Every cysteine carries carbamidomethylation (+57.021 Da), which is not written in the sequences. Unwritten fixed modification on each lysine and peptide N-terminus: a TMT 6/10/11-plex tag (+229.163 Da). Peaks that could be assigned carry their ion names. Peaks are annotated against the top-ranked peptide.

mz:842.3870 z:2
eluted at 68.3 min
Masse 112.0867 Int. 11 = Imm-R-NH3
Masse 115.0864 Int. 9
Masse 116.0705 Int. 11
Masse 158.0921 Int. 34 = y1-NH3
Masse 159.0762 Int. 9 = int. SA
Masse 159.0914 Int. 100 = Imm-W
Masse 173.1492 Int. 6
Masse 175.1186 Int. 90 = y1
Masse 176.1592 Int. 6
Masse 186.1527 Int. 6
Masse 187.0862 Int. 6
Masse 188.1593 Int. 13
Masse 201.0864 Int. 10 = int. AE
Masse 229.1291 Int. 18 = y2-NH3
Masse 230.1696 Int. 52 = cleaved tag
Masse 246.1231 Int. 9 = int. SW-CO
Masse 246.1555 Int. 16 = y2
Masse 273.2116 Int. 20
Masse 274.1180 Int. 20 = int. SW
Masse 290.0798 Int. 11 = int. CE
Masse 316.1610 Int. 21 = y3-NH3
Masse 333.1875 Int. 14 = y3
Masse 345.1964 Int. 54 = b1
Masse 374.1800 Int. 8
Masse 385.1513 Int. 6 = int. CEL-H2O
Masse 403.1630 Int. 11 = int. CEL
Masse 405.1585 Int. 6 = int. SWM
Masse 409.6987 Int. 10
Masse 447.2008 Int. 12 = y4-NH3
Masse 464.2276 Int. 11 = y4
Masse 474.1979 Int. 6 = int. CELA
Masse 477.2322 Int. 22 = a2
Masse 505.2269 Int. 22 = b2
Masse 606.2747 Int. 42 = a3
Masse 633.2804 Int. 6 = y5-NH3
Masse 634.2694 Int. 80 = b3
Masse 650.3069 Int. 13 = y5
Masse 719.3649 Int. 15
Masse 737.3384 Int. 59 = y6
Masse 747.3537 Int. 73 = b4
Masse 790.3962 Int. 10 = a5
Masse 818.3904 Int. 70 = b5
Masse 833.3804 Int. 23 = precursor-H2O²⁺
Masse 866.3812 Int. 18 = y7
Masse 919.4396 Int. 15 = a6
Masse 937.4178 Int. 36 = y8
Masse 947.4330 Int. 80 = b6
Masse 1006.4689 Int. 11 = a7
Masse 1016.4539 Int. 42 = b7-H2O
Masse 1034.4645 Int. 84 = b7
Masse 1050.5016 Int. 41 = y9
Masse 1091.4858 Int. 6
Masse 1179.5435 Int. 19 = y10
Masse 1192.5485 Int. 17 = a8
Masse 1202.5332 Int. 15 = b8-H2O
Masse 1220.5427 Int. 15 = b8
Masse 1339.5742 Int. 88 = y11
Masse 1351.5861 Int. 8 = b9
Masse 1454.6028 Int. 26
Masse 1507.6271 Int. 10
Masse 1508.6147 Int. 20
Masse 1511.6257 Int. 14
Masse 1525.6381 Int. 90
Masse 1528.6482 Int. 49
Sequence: DCELAESWMSAR (confidence 99%)
Modified residues: only the fixed ones; Elemental formula: C67[13C]4H111N18[15N]O24S2; Error: -0.1 ppm; Share of listed intensity explained: 82%; Cleavages seen: 11 of 11; From protein: Spectrin alpha chain (alpha-Spec, P13395); Residues: 1401-1412

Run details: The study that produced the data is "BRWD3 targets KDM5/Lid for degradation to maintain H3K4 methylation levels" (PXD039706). The material is from Drosophila melanogaster. Experimental condition: material: embryos; time: 18-24 h after egg laying; extract: anti-HA immunoprecipitation; mixed conditions: BRWD3-HA IP and Oregon-R control IP, 3 replicates each. Proteolytic enzyme: trypsin. Peptides were fragmented with HCD and the spectra were recorded on Orbitrap Fusion.